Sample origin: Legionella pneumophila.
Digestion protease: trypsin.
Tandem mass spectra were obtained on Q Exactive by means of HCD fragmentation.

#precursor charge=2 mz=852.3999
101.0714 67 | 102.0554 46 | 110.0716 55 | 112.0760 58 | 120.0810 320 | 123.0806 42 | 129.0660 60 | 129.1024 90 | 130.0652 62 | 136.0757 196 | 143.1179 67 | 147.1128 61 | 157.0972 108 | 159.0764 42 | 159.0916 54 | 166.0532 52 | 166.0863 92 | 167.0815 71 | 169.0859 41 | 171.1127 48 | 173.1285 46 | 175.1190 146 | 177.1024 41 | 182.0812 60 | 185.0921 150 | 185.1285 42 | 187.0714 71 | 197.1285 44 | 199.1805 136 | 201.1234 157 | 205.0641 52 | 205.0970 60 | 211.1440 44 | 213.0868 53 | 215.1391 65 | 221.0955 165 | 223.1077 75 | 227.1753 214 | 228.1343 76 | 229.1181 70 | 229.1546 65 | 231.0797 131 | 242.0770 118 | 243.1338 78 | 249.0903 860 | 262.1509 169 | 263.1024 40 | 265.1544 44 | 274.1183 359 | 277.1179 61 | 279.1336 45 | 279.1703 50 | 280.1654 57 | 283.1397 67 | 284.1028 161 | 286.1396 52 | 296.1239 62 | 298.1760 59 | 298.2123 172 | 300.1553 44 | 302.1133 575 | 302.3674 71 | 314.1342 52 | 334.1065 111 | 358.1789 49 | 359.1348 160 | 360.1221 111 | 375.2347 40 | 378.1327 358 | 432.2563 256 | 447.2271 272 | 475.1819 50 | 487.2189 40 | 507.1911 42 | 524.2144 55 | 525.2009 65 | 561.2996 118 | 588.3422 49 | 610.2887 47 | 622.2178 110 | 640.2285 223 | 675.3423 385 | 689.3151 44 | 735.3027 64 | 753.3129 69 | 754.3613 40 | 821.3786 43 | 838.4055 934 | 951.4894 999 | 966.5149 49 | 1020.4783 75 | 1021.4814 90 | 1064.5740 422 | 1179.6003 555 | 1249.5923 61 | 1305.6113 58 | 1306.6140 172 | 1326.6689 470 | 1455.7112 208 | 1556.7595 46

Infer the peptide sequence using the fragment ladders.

Neutral precursor mass: 1702.785 Da, from m/z 852.3999 at charge 2+.

The y series is read from the C-terminus and starts from water plus a proton (19.018):
y1 175.1190: +156.1012 = R
y2 262.1509: +87.0319 = S
y3 375.2347: +113.0838 = L/I
y4 432.2563: +57.0216 = G
y5 561.2996: +129.0433 = E
y6 675.3423: +114.0427 = N
y7 838.4055: +163.0632 = Y
y8 951.4894: +113.0839 = L/I
y9 1064.5740: +113.0846 = L/I
y10 1179.6003: +115.0263 = D
y11 1326.6689: +147.0686 = F
y12 1455.7112: +129.0423 = E
y13 1556.7595: +101.0483 = T
The gap from the last y ion to the whole peptide (MH+) is 147.03, which corresponds to M(+15.99)

b ladder, read from the N-terminal end, beginning with a proton (1.007):
b2 249.0903: +248.0830 = tentatively M(+15.99) + T, order unknown
b3 378.1327: +129.0424 = E
b4 525.2009: +147.0682 = F
b5 640.2285: +115.0276 = D
b6 753.3129: +113.0844 = L/I

The spectrum matches M[Oxidation]TEFDILYNEGISR, whose calculated mass is 1702.787 Da. The steps do not tell L from I, so the letters chosen there are not shown by the ladders.

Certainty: almost certain
Assignments: Imm-E 102.06, Imm-F 120.08, Imm-Y 136.08, internal GI-CO 143.12, internal EG-CO 159.08, internal GI 171.11, internal IS-CO 173.13, y1 175.12, b2-CH4SO 185.09, internal EG 187.07, internal IL-CO 199.18, internal IS 201.12, a2 221.10, internal IL 227.18, internal DI 229.12, b2-H2O 231.08, b2 249.09, y2 262.15, internal FD 263.10, internal EF 277.12, internal EGI 300.16, b3-CH4SO 314.13, b3-H2O 360.12, y3 375.23, b3 378.13, y4 432.26, b4-H2O 507.19, b4 525.20, y5 561.30, b5-H2O 622.22, b5 640.23, y6 675.34, b6-CH4SO 689.32, b6-H2O 735.30, b6 753.31, y7-NH3 821.38, y7 838.41, y8 951.49, y9 1064.57, y10 1179.60, y11 1326.67, y12 1455.71, y13 1556.76